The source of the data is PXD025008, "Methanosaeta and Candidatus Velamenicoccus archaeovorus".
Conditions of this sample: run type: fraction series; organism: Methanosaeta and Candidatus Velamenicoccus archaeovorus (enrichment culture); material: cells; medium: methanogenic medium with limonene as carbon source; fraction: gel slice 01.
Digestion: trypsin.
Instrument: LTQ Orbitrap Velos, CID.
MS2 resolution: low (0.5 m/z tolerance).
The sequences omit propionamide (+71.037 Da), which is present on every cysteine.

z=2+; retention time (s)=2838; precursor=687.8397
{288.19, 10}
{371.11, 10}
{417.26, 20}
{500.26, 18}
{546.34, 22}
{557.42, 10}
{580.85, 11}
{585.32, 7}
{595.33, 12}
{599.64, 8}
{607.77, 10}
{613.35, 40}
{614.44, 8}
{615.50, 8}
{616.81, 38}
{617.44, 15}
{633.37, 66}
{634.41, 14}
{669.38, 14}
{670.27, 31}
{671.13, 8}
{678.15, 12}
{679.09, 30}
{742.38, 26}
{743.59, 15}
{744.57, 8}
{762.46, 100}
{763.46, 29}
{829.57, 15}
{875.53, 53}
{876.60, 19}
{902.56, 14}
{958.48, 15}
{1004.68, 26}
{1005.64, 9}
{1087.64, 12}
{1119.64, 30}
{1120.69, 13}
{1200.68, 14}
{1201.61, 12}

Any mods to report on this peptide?
No, none.

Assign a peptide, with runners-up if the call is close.
AALDEIESEEIR (almost certain)

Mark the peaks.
{"288.19": "y2+", "417.26": "y3+", "546.34": "y4+", "633.37": "y5+", "762.46": "y6+", "875.53": "y7+", "1004.68": "y8+", "1119.64": "y9+", "616.81": "y10++", "371.11": "b4+", "500.26": "b5+", "613.35": "b6+", "742.38": "b7+", "829.57": "b8+", "958.48": "b9+", "1087.64": "b10+", "1200.68": "b11+", "595.33": "b6-H2O+", "585.32": "a6+", "679.09": "p-H2O++", "614.44": "b6+ M+1", "634.41": "y5+ M+1", "763.46": "y6+ M+1", "876.60": "y7+ M+1", "1005.64": "y8+ M+1", "1120.69": "y9+ M+1", "1201.61": "b11+ M+1"}

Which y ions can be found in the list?
y2, y3, y4, y5, y6, y7, y8, y9 and y10.